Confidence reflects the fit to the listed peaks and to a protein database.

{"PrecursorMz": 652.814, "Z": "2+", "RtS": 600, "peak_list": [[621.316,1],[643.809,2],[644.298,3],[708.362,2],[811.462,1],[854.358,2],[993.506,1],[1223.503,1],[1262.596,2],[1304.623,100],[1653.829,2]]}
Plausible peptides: {"(pyro)-QAEREQEYIR": 0.90}
Mods: cyclisation to pyroglutamate on the N-terminus
Elemental formula: C55H85N17O20
Theoretical neutral mass: 1303.6157 Da
Share of listed intensity explained: 94%
Backbone bonds with an ion: 3 of 9
Organism: Mus musculus
Fragment ions: 1304.62 [precursor], 644.30 [precursor-NH3++], 854.36 [b7], 643.81 [precursor-H2O++], 708.36 [y5], 993.51 [y7]

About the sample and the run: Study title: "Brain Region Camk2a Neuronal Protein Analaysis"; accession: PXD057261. Taxonomy: Mus musculus. Camk2a+ excitatory neurons in mice were labelled in vivo with a cell-type-specific BONCAT tool (mutant PheRS expressed under Camk2a-Cre), brain regions were dissected, and labelled nascent proteins were enriched and analysed by LC-MS. These runs compare cortex from a BONCAT transgenic mouse with a wild-type background control to identify labelled neuronal proteins. The sample: extract: BONCAT-labelled protein enrichment (DBCO beads). Protease used: trypsin. What were the spectra measured on? timsTOF Pro.